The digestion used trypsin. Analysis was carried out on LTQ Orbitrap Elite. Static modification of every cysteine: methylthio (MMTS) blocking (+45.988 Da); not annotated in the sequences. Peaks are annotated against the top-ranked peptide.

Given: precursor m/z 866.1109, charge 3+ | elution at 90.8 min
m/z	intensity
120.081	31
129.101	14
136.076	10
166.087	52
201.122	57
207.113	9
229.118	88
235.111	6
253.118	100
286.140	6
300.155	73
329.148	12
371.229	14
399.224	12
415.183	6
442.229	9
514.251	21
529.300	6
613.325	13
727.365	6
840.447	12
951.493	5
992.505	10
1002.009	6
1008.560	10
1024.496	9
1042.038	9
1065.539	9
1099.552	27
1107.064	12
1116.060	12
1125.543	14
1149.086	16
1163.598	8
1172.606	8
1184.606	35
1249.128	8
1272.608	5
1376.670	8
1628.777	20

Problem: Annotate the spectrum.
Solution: y_1 (166.09), y_2 (253.12), y_9 (1024.50), y_10 (1125.54), y_11 (1272.61), y_15 (1628.78), y_18(2+) (992.51), y_19(2+) (1042.04), y_20(2+) (1099.55), y_21(2+) (1149.09), y_22(2+) (1184.61), y_23(2+) (1249.13), b_2 (229.12), b_3 (300.16), b_4 (399.22), b_5 (514.25), b_6 (613.33), b_7 (727.37), b_8 (840.45), b_20(2+) (1065.54), b_21(2+) (1116.06), b_22(2+) (1172.61), b_21-H2O(2+) (1107.06), b_22-H2O(2+) (1163.60), a_2 (201.12), a_4 (371.23), int. AVD (286.14), int. DVN (329.15), int. EAVD (415.18), int. DVNL (442.23), F immonium (120.08)

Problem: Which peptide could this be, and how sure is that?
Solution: VEAVDVNLKPASTFTNEKGETISF
Probability correct: 99%
Other candidates: nothing close

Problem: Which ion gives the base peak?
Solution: Peak at m/z 253.118, assigned y_2: the last 2 residues (SF), charge 1+.